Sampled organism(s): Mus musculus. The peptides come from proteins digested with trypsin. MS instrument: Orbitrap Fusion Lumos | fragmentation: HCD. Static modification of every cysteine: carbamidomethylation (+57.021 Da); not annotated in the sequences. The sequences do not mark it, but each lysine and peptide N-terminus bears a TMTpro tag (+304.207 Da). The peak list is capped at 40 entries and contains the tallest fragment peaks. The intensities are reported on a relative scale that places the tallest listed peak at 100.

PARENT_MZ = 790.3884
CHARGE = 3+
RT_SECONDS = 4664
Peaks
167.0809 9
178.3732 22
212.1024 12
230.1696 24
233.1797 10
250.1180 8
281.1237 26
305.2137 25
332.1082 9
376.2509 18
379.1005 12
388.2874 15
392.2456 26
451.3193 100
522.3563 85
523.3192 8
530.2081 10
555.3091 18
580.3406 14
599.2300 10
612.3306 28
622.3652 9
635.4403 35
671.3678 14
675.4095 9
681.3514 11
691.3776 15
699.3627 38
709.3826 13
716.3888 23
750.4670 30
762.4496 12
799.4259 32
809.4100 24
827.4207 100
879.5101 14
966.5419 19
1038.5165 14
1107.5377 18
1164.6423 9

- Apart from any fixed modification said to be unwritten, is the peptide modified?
  Yes, as follows: phosphorylation on S8.

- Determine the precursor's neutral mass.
  2368.143 Da. Working: subtract the proton mass 1.00728 from the m/z, then multiply by 3.

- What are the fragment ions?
  827.4207 b5+, 451.3193 y1+, 522.3563 y2+, 699.3627 b4+, 635.4403 y3+, 799.4259 a5+, 750.4670 y4+, 612.3306 b3+, 392.2456 b1+, 305.2137 cleaved tag, 809.4100 b5-H2O+, 966.5419 y6+, 555.3091 b2+, 1107.5377 b8-H3PO4+, 1038.5165 b7+, 671.3678 a4+, 879.5101 y5+, 379.1005 internal PNS(ph), 212.1024 internal PN, 681.3514 b4-H2O+, 530.2081 internal PTSED, 1164.6423 y8+, 332.1082 internal SED

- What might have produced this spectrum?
  SYGSQPNS(ph)PTSEDLAK, probability 99%

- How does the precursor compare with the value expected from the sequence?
  The theoretical value, m/z 790.3888, yields a relative error of -0.5 ppm.